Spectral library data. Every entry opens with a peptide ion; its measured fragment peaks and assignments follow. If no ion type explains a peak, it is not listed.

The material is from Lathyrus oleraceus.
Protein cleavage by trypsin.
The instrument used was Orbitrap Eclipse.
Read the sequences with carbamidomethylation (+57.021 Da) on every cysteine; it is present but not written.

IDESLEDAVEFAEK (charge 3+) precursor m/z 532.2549
102.0543 : 81 <imm E>
120.0801 : 150 <imm F>
129.1013 : 152 <y1-H2O+>
130.0855 : 71 <y1-NH3+>
147.1121 : 138 <y1+>
201.1225 : 165 <a2+>
227.0657 : 86 <int(DE-H2O)>
229.1178 : 279 <b2+>
245.0762 : 159 <int(DE)>
258.1442 : 153 <y2-H2O+>
276.1549 : 163 <y2+>
314.0980 : 149 <int(DES-H2O)>
332.1086 : 138 <int(DES)>
347.1922 : 240 <y3+>
348.1550 : 75 <int(EFA)>
358.1608 : 137 <b3+>
427.1822 : 264 <b4-H2O+>
445.1924 : 227 <b4+>
494.2611 : 490 <y4+>
530.2811 : 73 <a5+>
540.2664 : 93 <b5-H2O+>
558.2770 : 107 <b5+>
605.2927 : 234 <y5-H2O+>
623.3039 : 999 <y5+>
722.3720 : 584 <y6+>
793.4089 : 191 <y7+>
802.3467 : 221 <b7+>
873.3849 : 81 <b8+>
908.4358 : 280 <y8+>
1037.4811 : 83 <y9+>
Certainty: almost certain, 99%

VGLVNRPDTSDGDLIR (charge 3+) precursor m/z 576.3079
129.1020 : 32 <a2+>
157.0970 : 39 <b2+>
175.1191 : 65 <y1+>
270.1818 : 56 <b3+>
401.2882 : 102 <y3+>
573.3365 : 135 <y5+>
622.8161 : 26 <y11++>
670.8322 : 18 <y12-H2O++>
679.8378 : 307 <y12++>
688.3624 : 42 <y6+>
720.3655 : 19 <b14++>
720.8655 : 25 <y13-NH3++>
729.3717 : 398 <y13++>
729.8729 : 426 <y13++ iso1>
775.3958 : 35 <y7+>
785.9136 : 192 <y14++>
786.4136 : 223 <y14++ iso1>
805.4191 : 29 <y15-H2O++>
805.9177 : 45 <y15-NH3++>
814.4239 : 746 <y15++>
814.9250 : 999 <y15++ iso1>
876.4427 : 80 <y8+>
1088.5209 : 70 <y10+>
Certainty: almost certain, 99%

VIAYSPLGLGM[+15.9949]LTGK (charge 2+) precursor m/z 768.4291
130.0857 : 194 <y1-NH3+>
136.0758 : 144 <imm Y>
147.1128 : 227 <y1+>
185.1647 : 763 <a2+>
213.1598 : 537 <b2+>
284.1970 : 529 <b3+>
501.7887 : 199 <y10++>
545.3053 : 121 <y11++>
622.3248 : 210 <y6+>
728.4332 : 149 <y8-CH4SO+>
792.4299 : 382 <y8+>
905.5126 : 152 <y9+>
938.5647 : 480 <y10-CH4SO+>
1002.5684 : 999 <y10+>
1025.6007 : 292 <y11-CH4SO+>
1089.5999 : 617 <y11+>
1188.6711 : 159 <y12-CH4SO+>
1252.6616 : 161 <y12+>
1259.7040 : 198 <y13-CH4SO+>
1323.7013 : 317 <y13+>
Certainty: almost certain, 99%

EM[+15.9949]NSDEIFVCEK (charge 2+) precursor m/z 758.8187
129.1017 : 58 <y1-H2O+>
147.1125 : 76 <y1+>
202.0821 : 67 <int(NS)>
213.0867 : 111 <b2-CH4SO+>
258.1448 : 94 <y2-H2O+>
259.0747 : 397 <b2-H2O+>
262.0854 : 67 <int(M[+15.9949]N)>
276.1554 : 120 <y2+>
277.0852 : 162 <b2+>
290.0807 : 103 <int(CE)>
373.1178 : 233 <b3-H2O+>
418.1752 : 71 <y3-H2O+>
436.1863 : 990 <y3+>
446.1523 : 68 <int(NSDE)>
460.1502 : 190 <b4-H2O+>
535.2547 : 534 <y4+>
575.1771 : 180 <b5-H2O+>
682.3223 : 999 <y5+>
704.2191 : 189 <b6-H2O+>
795.4063 : 426 <y6+>
817.3024 : 56 <b7-H2O+>
906.4370 : 107 <y7-H2O+>
924.4484 : 305 <y7+>
1039.4738 : 397 <y8+>
1126.5065 : 271 <y9+>
1223.5217 : 77 <y10-NH3+>
1240.5487 : 381 <y10+>
Certainty: almost certain, 99%

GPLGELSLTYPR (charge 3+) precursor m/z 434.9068
127.0865 : 195 <a2+>
136.0757 : 165 <imm Y>
155.0816 : 109 <b2+>
159.0763 : 31 <int(GE-CO)>
175.1192 : 270 <y1+>
187.0715 : 41 <int(GE)>
255.1453 : 285 <y2-NH3+>
268.1660 : 74 <b3+>
272.1720 : 423 <y2+>
300.1561 : 61 <int(LGE)>
359.6985 : 30 <y6-H2O++>
397.2093 : 71 <int(PLGE)>
418.2091 : 60 <y3-NH3+>
426.2355 : 44 <a5+>
454.2309 : 81 <b5+>
536.2835 : 999 <y4+>
539.3184 : 38 <a6+>
567.3157 : 53 <b6+>
631.3564 : 72 <y5-H2O+>
636.3356 : 72 <b7-H2O+>
649.3676 : 236 <y5+>
654.3470 : 55 <b7+>
718.3881 : 165 <y6-H2O+>
736.3990 : 146 <y6+>
831.4709 : 59 <y7-H2O+>
1017.5350 : 36 <y9-H2O+>
Certainty: almost certain, 99%